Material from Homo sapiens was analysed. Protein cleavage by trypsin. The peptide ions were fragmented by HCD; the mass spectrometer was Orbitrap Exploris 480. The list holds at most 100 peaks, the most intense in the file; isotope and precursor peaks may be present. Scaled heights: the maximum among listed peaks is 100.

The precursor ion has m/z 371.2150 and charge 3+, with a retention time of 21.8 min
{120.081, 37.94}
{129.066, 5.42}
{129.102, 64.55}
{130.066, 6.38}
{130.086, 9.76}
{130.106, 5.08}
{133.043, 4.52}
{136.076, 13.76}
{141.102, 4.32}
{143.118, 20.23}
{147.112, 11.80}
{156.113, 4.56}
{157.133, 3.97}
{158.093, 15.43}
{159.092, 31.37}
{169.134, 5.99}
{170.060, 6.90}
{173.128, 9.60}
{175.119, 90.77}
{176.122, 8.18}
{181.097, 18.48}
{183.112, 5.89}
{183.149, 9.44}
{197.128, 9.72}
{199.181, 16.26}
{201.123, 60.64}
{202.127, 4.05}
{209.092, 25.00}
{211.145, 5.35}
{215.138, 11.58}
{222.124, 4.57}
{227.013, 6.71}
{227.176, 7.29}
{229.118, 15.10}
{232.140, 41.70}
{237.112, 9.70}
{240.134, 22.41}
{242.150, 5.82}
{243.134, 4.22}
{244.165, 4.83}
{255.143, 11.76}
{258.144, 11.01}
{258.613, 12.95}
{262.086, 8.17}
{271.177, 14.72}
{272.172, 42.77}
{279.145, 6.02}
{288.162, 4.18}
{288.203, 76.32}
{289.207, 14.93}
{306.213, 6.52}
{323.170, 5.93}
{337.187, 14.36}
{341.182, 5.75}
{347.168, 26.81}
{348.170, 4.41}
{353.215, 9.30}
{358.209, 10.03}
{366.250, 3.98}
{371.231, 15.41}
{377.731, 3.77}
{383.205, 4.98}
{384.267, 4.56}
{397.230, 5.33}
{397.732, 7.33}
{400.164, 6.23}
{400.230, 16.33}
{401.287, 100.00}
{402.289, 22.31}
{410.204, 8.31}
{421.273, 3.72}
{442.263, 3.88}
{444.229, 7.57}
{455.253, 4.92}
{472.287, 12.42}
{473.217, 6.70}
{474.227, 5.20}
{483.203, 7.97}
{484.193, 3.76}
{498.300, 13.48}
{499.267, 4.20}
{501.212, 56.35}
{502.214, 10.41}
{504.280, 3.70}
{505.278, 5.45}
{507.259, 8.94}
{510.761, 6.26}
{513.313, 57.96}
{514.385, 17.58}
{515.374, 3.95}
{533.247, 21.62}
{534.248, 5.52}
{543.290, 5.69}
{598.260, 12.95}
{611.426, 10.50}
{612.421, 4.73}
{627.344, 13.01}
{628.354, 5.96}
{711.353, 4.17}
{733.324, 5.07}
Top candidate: [Glu->pyro-Glu]-EKTC[Carbamidomethyl]PLLLR
Posterior probability: 60%
Observed mass: 1110.623 Da
What each peak is:
m/z 133.043: C(cam) immonium
m/z 158.093: y_1-NH3
m/z 175.119: y_1
m/z 176.122: y_1 M+1
m/z 222.124: b_2-H2O
m/z 240.134: b_2
m/z 271.177: y_2-NH3
m/z 288.203: y_2
m/z 289.207: y_2 M+1
m/z 306.213: y_5^2
m/z 323.170: b_3-H2O
m/z 341.182: b_3
m/z 401.287: y_3
m/z 402.289: y_3 M+1
m/z 473.217: a_4
m/z 483.203: b_4-H2O
m/z 501.212: b_4
m/z 502.214: b_4 M+1
m/z 598.260: b_5
m/z 611.426: y_5
m/z 711.353: b_6